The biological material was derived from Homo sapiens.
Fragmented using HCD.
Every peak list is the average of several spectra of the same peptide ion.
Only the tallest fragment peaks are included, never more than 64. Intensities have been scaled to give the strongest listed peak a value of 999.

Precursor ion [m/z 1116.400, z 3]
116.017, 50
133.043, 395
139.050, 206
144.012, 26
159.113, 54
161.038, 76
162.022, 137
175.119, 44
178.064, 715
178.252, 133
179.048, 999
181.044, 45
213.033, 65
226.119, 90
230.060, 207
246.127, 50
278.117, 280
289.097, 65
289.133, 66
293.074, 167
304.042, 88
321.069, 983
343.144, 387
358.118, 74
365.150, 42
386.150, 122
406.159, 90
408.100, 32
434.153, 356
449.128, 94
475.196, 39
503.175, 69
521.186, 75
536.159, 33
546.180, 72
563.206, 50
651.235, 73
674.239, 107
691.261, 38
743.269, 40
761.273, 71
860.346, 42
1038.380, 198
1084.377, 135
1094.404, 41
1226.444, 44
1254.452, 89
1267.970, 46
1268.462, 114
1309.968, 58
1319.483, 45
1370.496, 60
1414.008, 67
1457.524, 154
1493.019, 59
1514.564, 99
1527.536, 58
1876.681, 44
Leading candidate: C[Carbamidomethyl]C[Carbamidomethyl]ISSC[Carbamidomethyl]C[Carbamidomethyl]RPSC[Carbamidomethyl]C[Carbamidomethyl]VSSC[Carbamidomethyl]C[Carbamidomethyl]KPQC[Carbamidomethyl]C[Carbamidomethyl]QSVC[Carbamidomethyl] (90%)
Theoretical neutral mass: 3346.1795 Da
Bonds covered: 11 of 25
Order taken from the database: C6-R8, P9-S10, C11-K18, P19-Q20, C21-Q23
Identified fragments:
179.048  y(1)
321.069  b(2)
133.043  a(1)
434.153  b(3)
278.117  y(2)
1038.380  y(8)
293.074  a(2)
1457.524  y(23)++
1084.377  b(8)
386.150  PQC[Carbamidomethyl] internal
1268.462  b(10)
674.239  PQC[Carbamidomethyl]C[Carbamidomethyl]Q internal
449.128  QC[Carbamidomethyl]C[Carbamidomethyl] internal
226.119  PQ internal
406.159  a(3)
161.038  y(1)-H2O
521.186  b(4)
546.180  PQC[Carbamidomethyl]C[Carbamidomethyl] internal
761.273  PQC[Carbamidomethyl]C[Carbamidomethyl]QS internal
503.175  b(4)-H2O
1414.008  y(22)++
289.133  C[Carbamidomethyl]K internal
289.097  QC[Carbamidomethyl] internal
1370.496  y(21)++
1267.970  b(20)++
365.150  y(3)
475.196  y(4)-H2O
691.261  PSC[Carbamidomethyl]C[Carbamidomethyl]VS internal
536.159  C[Carbamidomethyl]C[Carbamidomethyl]QS internal
408.100  SC[Carbamidomethyl]C[Carbamidomethyl] internal